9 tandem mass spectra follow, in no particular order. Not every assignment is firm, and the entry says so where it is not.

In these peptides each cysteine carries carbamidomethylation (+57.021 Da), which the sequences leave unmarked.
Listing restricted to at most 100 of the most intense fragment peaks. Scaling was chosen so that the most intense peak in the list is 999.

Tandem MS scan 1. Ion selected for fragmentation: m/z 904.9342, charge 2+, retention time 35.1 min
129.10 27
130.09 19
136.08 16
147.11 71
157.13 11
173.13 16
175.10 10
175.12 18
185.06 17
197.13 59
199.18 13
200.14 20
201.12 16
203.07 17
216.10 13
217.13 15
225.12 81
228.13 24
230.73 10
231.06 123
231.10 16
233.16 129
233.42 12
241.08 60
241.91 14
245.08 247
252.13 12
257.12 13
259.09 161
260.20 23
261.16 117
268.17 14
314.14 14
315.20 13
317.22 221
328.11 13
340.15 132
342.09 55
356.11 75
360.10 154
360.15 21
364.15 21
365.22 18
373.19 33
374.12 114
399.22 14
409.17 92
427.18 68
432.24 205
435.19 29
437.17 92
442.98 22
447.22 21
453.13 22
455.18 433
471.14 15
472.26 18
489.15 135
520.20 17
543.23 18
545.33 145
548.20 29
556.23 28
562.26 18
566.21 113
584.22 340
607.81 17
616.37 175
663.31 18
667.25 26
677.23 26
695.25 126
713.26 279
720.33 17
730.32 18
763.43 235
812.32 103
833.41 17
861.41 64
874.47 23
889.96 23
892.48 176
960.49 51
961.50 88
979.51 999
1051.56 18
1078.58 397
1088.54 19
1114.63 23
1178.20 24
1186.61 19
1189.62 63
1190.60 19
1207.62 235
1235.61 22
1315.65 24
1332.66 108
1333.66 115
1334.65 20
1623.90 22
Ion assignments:
mz,ion
129.10,y1-H2O
130.09,y1-NH3
147.11,y1
203.07,int(DD-CO)
225.12,b2-NH3
231.06,int(DD)
231.10,int(EE-CO)
241.08,int(EE-H2O)
245.08,int(DE)
259.09,int(EE)
260.20,y2
317.22,y3
340.15,b3-NH3
342.09,int(DDE-H2O)
356.11,int(DEE-H2O)
360.10,int(DDE)
364.15,int(SEF)
374.12,int(DEE)
432.24,y4
435.19,int(SEFA)
447.22,int(FALD)
455.18,b4-NH3
489.15,int(DDEE)
545.33,y5
584.22,b5-NH3
616.37,y6
713.26,b6-NH3
763.43,y7
874.47,y8-H2O
892.48,y8
961.50,y9-H2O
979.51,y9
1078.58,y10
1189.62,y11-H2O
1190.60,y11-NH3
1207.62,y11
First choice: QLDDEEVSEFALDGLK via the M+1 peak [0.75]; Q[Deamidated]LDDEEVSEFALDGLK [0.15]
The 1 Da shift has two readings: isotope or deamidation.
Taxon: Homo sapiens

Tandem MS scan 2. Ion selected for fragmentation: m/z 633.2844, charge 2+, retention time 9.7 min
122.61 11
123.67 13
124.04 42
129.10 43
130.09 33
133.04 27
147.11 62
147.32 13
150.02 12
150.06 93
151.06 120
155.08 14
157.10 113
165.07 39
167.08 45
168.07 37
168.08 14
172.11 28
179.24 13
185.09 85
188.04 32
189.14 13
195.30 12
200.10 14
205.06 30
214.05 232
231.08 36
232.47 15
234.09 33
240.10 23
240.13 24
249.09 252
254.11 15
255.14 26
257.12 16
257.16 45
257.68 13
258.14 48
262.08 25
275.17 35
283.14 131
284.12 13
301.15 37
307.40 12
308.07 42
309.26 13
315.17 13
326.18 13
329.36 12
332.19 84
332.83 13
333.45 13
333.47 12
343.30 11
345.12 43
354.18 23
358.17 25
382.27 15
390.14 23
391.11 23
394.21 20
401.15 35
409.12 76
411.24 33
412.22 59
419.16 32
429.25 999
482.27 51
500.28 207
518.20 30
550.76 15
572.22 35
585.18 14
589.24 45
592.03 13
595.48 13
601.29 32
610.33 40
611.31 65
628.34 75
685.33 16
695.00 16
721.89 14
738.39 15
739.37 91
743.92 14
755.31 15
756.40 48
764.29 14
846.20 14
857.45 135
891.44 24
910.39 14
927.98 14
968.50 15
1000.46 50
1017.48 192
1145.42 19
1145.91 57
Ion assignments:
mz,ion
129.10,y1-H2O
130.09,y1-NH3
133.04,imm(C(cam))
147.11,y1
155.08,int(PG)
172.11,int(QA-CO)
185.09,b2-CH4SO
200.10,int(QA)
231.08,b2-H2O
234.09,int(CT-CO)
249.09,b2
257.12,int(QQ)
257.16,y2-H2O
258.14,y2-NH3
262.08,int(CT)
275.17,y2
283.14,int(PGQ)
308.07,int(M[Oxidation]C)
315.17,y3-NH3
332.19,y3
345.12,b3-CH4SO
354.18,int(QAPG)
358.17,int(TQQ)
390.14,int(CTQ)
391.11,b3-H2O
409.12,b3
411.24,y4-H2O
412.22,y4-NH3
429.25,y4
500.28,y5
518.20,int(CTQQ)
601.29,parent-CH4SO++
611.31,y6-NH3
628.34,y6
739.37,y7-NH3
756.40,y7
857.45,y8
1000.46,y9-NH3
1017.48,y9
First choice: TM[Oxidation]CTQQAPGQK [0.99]
Chemical formula: C49H84N16O19S2
Precursor error: +0.2 ppm
Matched intensity: 65%
Backbone bonds with an ion: 9 of 10
Taxon: Homo sapiens

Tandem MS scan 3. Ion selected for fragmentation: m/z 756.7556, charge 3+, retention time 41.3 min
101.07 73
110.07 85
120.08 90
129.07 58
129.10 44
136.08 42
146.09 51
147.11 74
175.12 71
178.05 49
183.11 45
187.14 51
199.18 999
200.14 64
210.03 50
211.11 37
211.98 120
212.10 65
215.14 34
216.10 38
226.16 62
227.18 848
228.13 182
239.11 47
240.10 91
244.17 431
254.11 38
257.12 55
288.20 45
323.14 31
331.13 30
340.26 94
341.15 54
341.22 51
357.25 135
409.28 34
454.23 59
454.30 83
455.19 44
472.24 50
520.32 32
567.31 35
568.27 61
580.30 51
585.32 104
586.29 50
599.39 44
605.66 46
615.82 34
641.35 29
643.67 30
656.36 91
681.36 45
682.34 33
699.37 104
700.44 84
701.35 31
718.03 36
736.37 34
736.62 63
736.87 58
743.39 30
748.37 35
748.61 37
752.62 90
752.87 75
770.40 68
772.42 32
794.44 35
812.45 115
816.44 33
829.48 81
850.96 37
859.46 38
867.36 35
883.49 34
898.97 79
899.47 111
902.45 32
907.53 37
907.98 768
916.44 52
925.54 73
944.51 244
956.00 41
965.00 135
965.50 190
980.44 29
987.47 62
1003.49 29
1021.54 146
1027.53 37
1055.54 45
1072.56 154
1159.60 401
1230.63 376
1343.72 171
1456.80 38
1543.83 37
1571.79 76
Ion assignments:
mz,ion
199.18,a2
212.10,int(NP)
227.18,b2
340.26,b3
357.25,y3
454.30,b4
580.30,y10++
615.82,y11++
643.67,y18+++
772.42,y14++
794.44,b8-H2O
812.45,b8
850.96,y16-NH3++
859.46,y16++
898.97,y17-H2O++
899.47,y17-NH3++
907.53,b9-H2O
907.98,y17++
925.54,b9
956.00,y18-H2O++
965.00,y18++
965.50,y18++ 13C
1021.54,y19++
1055.54,y9-NH3
1072.56,y9
1159.60,y10
1230.63,y11
1343.72,y12
1456.80,y13
1543.83,y14
First choice: IIINPSSSLLASQ[Deamidated]DETKLPKI [0.90]
Chemical formula: C101H174N24O34
Precursor error: -7.7 ppm
Matched intensity: 55%
Backbone bonds with an ion: 11 of 20
Taxon: Homo sapiens

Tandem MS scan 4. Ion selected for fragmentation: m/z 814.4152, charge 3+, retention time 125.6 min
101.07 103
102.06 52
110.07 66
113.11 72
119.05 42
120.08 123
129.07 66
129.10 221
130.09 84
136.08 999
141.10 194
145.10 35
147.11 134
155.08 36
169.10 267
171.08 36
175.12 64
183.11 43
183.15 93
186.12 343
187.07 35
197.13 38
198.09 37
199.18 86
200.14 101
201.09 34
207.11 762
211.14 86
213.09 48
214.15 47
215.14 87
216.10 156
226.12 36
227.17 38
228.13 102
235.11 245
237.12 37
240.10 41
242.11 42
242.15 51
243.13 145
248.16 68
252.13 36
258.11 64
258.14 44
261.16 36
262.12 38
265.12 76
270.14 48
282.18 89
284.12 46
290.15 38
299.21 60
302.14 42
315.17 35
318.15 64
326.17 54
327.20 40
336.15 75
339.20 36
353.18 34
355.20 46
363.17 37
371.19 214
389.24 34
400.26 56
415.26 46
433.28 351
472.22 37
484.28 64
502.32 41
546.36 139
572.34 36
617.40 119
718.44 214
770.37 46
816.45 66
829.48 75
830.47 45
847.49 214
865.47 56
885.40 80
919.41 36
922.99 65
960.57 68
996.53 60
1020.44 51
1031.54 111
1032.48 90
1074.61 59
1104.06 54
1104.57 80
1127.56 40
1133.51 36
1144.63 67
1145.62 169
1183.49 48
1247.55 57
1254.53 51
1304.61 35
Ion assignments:
mz,ion
102.06,imm(E)
120.08,imm(F)
136.08,imm(Y)
186.12,y2-H2O
187.07,int(DA)
198.09,int(TN-H2O)
200.14,int(LN-CO)
201.09,int(AE)
207.11,a2
215.14,int(IE-CO)
216.10,int(TN)
228.13,int(LN)
235.11,b2
237.12,int(YT-CO)
243.13,int(IE)
262.12,int(NF)
265.12,int(YT)
284.12,int(ETA-H2O)
302.14,int(ETA)
318.15,b3-H2O
336.15,b3
363.17,int(TNF)
415.26,y4-H2O
433.28,y4
472.22,int(DAER)
546.36,y5
617.40,y6
718.44,y7
829.48,y8-H2O
830.47,y8-NH3
847.49,y8
865.47,y16++
922.99,y17++
960.57,y9
996.53,y18++
1074.61,y10
1104.06,y20++
1183.49,b10
1254.53,b11
First choice: AYTNFDAERDALNIETAIKTKG [0.99]
Chemical formula: C106H169N29O37
Precursor error: +0.1 ppm
Matched intensity: 56%
Backbone bonds with an ion: 14 of 21

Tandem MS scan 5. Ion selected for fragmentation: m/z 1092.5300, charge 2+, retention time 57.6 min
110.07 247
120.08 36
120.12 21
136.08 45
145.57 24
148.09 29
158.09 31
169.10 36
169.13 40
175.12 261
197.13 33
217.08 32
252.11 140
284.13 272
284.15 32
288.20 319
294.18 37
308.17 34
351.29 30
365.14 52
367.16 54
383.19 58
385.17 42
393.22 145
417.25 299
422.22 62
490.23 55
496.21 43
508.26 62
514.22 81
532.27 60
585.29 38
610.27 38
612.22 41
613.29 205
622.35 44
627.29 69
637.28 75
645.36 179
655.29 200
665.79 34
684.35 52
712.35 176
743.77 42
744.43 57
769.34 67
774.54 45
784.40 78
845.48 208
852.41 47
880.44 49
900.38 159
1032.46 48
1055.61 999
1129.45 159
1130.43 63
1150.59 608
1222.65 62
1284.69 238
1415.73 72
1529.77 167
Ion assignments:
mz,ion
110.07,imm(H)
158.09,y1-NH3
175.12,y1
217.08,int(TD)
252.11,int(HN)
288.20,y2
308.17,int(GLH)
383.19,int(GDPI)
417.25,y3
422.22,int(GLHN)
532.27,y4
627.29,a6
637.28,b6-H2O
645.36,y5
655.29,b6
744.43,y6
769.34,b7
845.48,y7
900.38,b8
1055.61,y9
1129.45,b11
1284.69,y12
1415.73,y13
1529.77,y14
First choice: MTDGLHNMGGDPITVIDEIR [0.99]
Chemical formula: C91H150N26O32S2
Precursor error: +4.7 ppm
Matched intensity: 60%
Backbone bonds with an ion: 11 of 19
Taxon: Homo sapiens

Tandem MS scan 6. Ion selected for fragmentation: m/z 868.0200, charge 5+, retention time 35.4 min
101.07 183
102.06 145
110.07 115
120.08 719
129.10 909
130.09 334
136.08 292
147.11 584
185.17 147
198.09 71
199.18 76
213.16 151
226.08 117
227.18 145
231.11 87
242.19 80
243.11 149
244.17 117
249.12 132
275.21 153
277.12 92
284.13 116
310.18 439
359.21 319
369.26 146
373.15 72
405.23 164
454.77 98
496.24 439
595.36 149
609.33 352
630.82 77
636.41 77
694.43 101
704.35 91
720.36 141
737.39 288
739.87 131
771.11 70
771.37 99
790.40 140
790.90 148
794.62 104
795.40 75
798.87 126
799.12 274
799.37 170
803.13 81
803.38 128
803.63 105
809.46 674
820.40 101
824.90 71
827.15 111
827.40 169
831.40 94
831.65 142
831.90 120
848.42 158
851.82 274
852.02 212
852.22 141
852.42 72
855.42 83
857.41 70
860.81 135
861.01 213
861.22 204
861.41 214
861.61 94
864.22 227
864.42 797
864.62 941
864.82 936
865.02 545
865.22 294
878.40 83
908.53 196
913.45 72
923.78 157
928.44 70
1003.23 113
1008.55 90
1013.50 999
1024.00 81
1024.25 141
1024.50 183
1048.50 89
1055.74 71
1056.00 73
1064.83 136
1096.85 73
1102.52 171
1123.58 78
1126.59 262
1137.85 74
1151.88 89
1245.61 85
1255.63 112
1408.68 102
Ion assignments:
mz,ion
101.07,imm(Q)
102.06,a1
120.08,imm(F)
129.10,y1-H2O
130.09,y1-NH3
136.08,imm(Y)
147.11,y1
310.18,y2
496.24,y4
609.33,y5
694.43,int(PQNLIK)
720.36,y6-NH3
737.39,y6
848.42,y7-H2O
855.42,b14-NH3++
864.22,parent-H2O^5
864.42,parent-H2O^5 13C
864.62,parent-H2O^5 13C2
864.82,parent-H2O^5 13C3
1013.50,y8
1126.59,y9
1255.63,y10
First choice: ECYAKVFDEFKPLVEEPQNLIKQNCELFEQLGEYK via the M+1 peak [0.25]; ECYAKVFDEFKPLVEEPQN[Deamidated]LIKQNCELFEQLGEYK [0.20]; ECYAKVFDEFKPLVEEPQNLIKQN[Deamidated]CELFEQLGEYK [0.20]; ECYAKVFDEFKPLVEEPQNLIKQ[Deamidated]NCELFEQLGEYK [0.15]

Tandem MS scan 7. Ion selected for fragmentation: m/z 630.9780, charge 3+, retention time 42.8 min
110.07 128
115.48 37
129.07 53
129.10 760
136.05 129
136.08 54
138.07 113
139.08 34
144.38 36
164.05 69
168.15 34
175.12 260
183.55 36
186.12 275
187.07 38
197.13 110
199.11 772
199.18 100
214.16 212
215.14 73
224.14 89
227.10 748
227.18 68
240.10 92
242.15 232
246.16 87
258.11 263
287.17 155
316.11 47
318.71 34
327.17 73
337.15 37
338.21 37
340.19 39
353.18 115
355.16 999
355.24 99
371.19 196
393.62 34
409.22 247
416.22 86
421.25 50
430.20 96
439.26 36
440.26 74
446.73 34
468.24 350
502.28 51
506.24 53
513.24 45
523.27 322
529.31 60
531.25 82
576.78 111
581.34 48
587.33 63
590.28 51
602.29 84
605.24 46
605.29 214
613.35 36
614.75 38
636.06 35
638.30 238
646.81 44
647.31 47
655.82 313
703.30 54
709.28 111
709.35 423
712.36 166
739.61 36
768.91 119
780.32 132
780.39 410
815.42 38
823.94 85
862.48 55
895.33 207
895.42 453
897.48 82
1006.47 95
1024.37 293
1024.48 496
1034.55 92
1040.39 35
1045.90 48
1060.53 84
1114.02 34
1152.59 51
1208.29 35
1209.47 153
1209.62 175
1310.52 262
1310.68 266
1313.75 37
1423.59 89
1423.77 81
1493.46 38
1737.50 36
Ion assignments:
mz,ion
136.08,imm(Y)
175.12,y1
199.11,a2
227.10,b2
246.16,y2
258.11,int(DAA)
287.17,int(TGK)
316.11,int(EDA)
327.17,a3
337.15,b3-H2O
353.18,int(EQL-H2O)
355.16,b3
355.24,int(QLI)
371.19,int(EQL)
409.22,y3
468.24,b4
506.24,y4-NH3
First choice: PEQLITGKEDAAN[Deamidated]NYAR [0.95]
Chemical formula: C80H127N23O30
Precursor error: +0.1 ppm
Matched intensity: 31%
Backbone bonds with an ion: 6 of 16

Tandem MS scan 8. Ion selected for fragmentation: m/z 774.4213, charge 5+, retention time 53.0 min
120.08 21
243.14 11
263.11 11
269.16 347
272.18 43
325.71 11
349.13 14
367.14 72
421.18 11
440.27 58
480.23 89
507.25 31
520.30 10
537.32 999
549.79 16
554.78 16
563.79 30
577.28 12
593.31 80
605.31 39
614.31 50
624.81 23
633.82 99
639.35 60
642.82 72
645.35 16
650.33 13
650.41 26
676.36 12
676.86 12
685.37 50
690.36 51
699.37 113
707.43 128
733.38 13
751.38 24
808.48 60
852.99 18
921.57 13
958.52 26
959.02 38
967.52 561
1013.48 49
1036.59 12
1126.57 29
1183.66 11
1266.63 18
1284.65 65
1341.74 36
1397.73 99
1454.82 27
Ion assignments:
mz,ion
120.08,imm(F)
243.14,int(EL)
269.16,y5++
272.18,y2
325.71,y6++
440.27,y4
520.30,y5-NH3
537.32,y5
650.41,y6
707.43,y7
808.48,y8
921.57,y9
959.02,b17++
First choice: QPGVLIQVYEGERAM[Oxidation]TKDNNLLGKFELTGIPPAPR [0.60]

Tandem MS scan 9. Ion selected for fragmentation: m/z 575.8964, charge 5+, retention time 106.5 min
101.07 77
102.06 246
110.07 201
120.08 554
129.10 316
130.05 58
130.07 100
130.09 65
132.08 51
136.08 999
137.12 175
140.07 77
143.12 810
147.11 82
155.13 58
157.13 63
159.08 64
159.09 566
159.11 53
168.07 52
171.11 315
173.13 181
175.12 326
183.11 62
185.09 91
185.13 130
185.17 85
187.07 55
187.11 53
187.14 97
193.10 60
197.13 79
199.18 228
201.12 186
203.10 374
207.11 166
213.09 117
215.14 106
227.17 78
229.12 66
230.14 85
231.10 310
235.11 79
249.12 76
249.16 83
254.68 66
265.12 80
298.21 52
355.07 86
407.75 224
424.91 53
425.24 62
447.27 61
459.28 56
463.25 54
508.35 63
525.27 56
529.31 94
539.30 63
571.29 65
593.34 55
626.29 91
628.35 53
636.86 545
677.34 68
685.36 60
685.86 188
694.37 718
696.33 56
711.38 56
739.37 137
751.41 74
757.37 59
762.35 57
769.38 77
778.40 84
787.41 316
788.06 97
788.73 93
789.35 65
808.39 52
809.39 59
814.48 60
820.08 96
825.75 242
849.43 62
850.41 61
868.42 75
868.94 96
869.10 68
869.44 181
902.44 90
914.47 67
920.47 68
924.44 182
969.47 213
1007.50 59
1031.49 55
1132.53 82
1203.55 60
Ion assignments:
mz,ion
101.07,imm(Q)
102.06,imm(E)
136.08,imm(Y)
143.12,a2
159.08,int(DA-CO)
159.09,imm(W)
171.11,b2
173.13,int(VT-CO)
175.12,y1
183.11,int(VT-H2O)
185.09,int(PD-CO)
187.07,int(DA)
199.18,int(LL-CO)
201.12,int(VT)
203.10,int(TE-CO)
213.09,int(PD)
227.17,int(LL)
229.12,int(DL)
230.14,y3++
231.10,int(TE)
407.75,y6++
424.91,y10+++
425.24,y10+++ 13C
459.28,y3
463.25,y11+++
525.27,y12+++
529.31,y8++
571.29,y4-NH3
593.34,y9++
628.35,y10-NH3++
636.86,y10++
685.36,y11-H2O++
685.86,y11-NH3++
694.37,y11++
778.40,y12-H2O++
787.41,y12++
788.06,y19+++
814.48,y6
825.75,y20+++
868.94,y13++
869.44,y13++ 13C
902.44,y22+++
1031.49,b18++
First choice: AVTELGRPDAEYWN[Deamidated]SQKDLLEQRR [0.98]
Chemical formula: C124H195N37O42
Precursor error: +6.8 ppm
Matched intensity: 62%
Backbone bonds with an ion: 12 of 23

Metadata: The sample was sourced from Homo sapiens. Fragmentation mode: HCD.